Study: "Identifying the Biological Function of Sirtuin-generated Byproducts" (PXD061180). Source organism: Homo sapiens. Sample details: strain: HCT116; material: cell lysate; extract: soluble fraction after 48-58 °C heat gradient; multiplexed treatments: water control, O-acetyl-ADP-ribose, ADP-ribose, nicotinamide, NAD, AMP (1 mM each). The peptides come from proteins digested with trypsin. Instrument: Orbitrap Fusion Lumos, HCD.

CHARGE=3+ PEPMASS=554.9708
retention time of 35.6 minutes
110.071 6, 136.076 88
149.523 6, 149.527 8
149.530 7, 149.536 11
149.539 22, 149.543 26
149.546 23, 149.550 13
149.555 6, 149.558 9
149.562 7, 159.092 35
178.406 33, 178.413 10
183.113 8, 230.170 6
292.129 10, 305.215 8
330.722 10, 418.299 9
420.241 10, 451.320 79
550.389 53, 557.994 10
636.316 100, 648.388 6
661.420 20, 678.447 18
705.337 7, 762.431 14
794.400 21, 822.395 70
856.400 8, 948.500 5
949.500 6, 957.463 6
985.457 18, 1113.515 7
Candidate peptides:
- (+304.21)-DTDWYQVK(+304.21)	99%
Mods: a TMTpro tag on the N-terminus and a TMTpro tag on K8; Molecular formula: C64[13C]14H117N13[15N]4O22; Monoisotopic mass: 1661.8910 Da; Backbone bonds with an ion: 6 of 7; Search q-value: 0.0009; Protein's organism: Homo sapiens; Neutral mass: 1661.891 Da; Order taken from the database: T2-D3
Fragment annotation:
b3 636.316
imm(Y) 136.076
y1 451.320
b4 822.395
y2 550.389
imm(W) 159.092
a4 794.400
y3-NH3 661.420
b5 985.457
y3 678.447
int(YQ) 292.129
b1 420.241
tag ion 305.215
b6 1113.515
a5 957.463